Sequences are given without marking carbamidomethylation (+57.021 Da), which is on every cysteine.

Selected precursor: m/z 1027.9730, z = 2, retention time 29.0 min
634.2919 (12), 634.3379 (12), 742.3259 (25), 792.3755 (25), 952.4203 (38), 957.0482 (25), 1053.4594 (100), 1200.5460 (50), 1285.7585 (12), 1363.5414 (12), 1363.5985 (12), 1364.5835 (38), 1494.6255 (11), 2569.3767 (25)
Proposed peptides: {"LLYNGMYFTPECEYVR": 0.90}
Explained intensity: 53%; Cleavages seen: 5 of 15; Residues the ladder does not order: L1-G5, P10-R16
Labelled peaks: 952.42 (y7) | 1053.46 (y8) | 1200.55 (y9) | 1363.60 (y10) | 1494.63 (y11)

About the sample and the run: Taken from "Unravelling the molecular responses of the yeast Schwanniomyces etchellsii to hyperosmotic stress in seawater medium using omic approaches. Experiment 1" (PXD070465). Cells lysed, protein cleaned on 1D SDS-PAGE gel, trypsin digestion; nanoLC C18, 45 min gradient, TripleTOF 6600plus in SWATH mode, spectral library from gel slices. The sample: organism: Schwanniomyces etchellsii; strain: CECT 11406; material: yeast cells. The protein sample was treated with trypsin for digestion. Spectrometer: TripleTOF 6600+.